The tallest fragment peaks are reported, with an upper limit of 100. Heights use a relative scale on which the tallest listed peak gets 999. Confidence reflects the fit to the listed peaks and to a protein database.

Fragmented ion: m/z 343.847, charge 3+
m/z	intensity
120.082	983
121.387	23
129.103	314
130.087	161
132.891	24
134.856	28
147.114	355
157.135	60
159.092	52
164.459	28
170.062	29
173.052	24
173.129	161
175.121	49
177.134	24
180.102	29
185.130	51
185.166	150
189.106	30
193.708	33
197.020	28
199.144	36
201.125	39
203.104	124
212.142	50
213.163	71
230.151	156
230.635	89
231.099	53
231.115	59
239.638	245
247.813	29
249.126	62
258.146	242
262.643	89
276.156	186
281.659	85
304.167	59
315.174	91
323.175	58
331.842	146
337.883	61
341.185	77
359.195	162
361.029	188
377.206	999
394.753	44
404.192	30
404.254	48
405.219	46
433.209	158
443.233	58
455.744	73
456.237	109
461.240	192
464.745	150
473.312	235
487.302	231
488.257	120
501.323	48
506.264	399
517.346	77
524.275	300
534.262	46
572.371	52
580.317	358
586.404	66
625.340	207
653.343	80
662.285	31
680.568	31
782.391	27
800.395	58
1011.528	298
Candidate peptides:
#1 TKEFFTEK (0.99)
Modifications: none
Monoisotopic mass: 1028.5179 Da
Bonds covered: 7 of 7
Protein: Elongation factor 1 alpha-like protein (C1K9U9)
Protein positions: 68-75
Precursor neutral mass: 1028.519 Da
Termini: one end was not made by the enzyme
Order not shown by the fragments: none
Annotation: 377.206 [y3], 120.082 [imm F], 506.264 [b4], 147.114 [y1], 129.103 [y1-H2O], 524.275 [y4], 258.146 [y2-H2O], 276.156 [y2], 359.195 [b3], 130.087 [y1-NH3], 433.209 [b7-H2O++], 230.151 [b2], 464.745 [y7++], 203.104 [int(TE-CO)], 488.257 [b4-H2O], 456.237 [y7-NH3++], 262.643 [y4++], 341.185 [b3-H2O], 455.744 [y7-H2O++], 249.126 [int(FT)], 231.115 [int(FT-H2O)], 800.395 [y6], 231.099 [int(TE)], 212.142 [b2-H2O], 405.219 [int(KEF)], 189.106 [y3++], 180.102 [b3++]

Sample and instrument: The sample was sourced from Diplonema papillatum. The sample: strain: ATCC 50162; material: cells; medium: ocean salt medium with 1% horse serum and 0.04% yeast extract; time: late exponential phase. Proteolytic enzyme: trypsin. Source instrument: LTQ Orbitrap Elite. Processing: isotope clusters collapsed and converted to charge 1; other peaks left as measured.